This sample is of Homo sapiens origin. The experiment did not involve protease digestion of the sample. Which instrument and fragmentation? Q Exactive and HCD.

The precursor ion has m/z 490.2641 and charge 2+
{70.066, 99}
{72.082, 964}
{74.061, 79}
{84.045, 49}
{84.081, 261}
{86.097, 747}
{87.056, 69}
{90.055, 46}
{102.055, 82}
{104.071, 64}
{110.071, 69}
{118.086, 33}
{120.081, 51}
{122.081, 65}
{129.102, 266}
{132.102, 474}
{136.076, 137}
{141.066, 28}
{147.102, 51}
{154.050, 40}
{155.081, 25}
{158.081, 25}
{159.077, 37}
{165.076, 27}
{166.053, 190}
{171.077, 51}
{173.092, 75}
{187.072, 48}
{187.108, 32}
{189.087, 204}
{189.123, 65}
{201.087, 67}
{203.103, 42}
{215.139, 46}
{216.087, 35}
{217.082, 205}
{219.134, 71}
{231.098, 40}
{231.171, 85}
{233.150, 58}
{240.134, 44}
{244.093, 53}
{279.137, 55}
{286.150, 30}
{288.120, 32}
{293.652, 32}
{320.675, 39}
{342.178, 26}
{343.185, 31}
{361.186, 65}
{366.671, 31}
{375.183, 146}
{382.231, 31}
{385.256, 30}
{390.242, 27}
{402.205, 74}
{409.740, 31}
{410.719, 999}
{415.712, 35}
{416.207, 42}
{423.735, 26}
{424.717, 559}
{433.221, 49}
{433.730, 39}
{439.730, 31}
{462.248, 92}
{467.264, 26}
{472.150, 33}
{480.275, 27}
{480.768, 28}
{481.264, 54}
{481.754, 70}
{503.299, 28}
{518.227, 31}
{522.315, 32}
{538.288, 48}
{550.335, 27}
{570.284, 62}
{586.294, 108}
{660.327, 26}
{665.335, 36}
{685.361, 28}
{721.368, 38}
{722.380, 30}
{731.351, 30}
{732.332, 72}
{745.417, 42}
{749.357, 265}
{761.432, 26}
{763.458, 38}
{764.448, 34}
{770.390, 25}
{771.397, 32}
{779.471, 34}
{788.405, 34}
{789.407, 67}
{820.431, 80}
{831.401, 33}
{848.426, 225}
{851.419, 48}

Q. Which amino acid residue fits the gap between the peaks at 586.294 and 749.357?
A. The gap amounts to 163.063; the matching residue is tyrosine (Y) at residue mass 163.063.

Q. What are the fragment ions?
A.
- 132.102: y1 +L
- 231.171: y2 +V
- 722.380: y6
- 851.419: y7 +E
- 586.294: b5
- 293.652: b5^2+
- 749.357: b6 +Y
- 375.183: b6^2+
- 848.426: b7 +V
- 424.717: b7^2+
- 240.134: b2-H2O
- 731.351: b6-H2O
- 732.332: b6-NH3
- 366.671: b6-NH3^2+
- 831.401: b7-NH3
- 415.712: b7-H2O^2+
- 416.207: b7-NH3^2+
- 721.368: a6
- 820.431: a7
- 481.754: p-NH3^2+
- 286.150: internal ER
- 72.082: imm(V)
- 84.045: imm(E-H2O)
- 84.081: imm(K-NH3)
- 86.097: imm(L/I)
- 102.055: imm(E)
- 136.076: imm(Y)

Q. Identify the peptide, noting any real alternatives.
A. KERGDYVL
Assignment confidence: 0.95

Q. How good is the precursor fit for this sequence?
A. We calculate m/z 490.2640, so the error is +0.2 ppm.

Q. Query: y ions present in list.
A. y1, y2, y6 and y7.